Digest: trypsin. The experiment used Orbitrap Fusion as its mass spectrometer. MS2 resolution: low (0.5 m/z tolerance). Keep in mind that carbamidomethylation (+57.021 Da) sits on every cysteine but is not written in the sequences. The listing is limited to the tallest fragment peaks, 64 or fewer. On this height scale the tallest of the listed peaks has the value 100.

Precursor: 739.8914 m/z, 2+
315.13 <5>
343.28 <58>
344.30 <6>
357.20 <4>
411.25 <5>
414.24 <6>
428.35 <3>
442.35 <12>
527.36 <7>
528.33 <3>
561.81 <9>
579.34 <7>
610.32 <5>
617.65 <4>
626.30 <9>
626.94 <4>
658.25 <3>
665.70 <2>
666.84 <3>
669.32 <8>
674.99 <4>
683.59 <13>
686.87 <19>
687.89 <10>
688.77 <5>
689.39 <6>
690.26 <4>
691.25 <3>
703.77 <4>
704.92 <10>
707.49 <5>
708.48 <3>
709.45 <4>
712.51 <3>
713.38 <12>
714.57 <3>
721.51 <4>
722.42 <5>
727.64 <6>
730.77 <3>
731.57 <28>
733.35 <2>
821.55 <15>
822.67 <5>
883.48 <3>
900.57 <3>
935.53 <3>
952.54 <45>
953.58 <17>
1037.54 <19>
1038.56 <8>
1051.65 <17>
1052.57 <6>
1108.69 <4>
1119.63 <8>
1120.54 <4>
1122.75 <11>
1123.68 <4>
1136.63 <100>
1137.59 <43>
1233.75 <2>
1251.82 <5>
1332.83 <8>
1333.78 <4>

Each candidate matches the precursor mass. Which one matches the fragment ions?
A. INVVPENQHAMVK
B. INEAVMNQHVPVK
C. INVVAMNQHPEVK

B fits best. b and y ions with a match: 11 for A, 24 for B and 8 for C.

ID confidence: firm
Assignments:
  343.28 y3
  442.35 y4
  579.34 y5
  707.49 y6
  821.55 y7
  952.54 y8
  1051.65 y9
  1122.75 y10
  561.81 y10(2+)
  1251.82 y11
  626.30 y11(2+)
  683.59 y12(2+)
  357.20 b3
  428.35 b4
  527.36 b5
  900.57 b8
  1037.54 b9
  1136.63 b10
  1332.83 b12
  935.53 y8-NH3
  411.25 b4-NH3
  883.48 b8-NH3
  1119.63 b10-NH3
  528.33 b5 13C
  708.48 y6 13C
  822.67 y7 13C
  953.58 y8 13C
  1038.56 b9 13C
  1052.57 y9 13C
  1120.54 b10-NH3 13C
  1123.68 y10 13C
  1137.59 b10 13C
  1333.78 b12 13C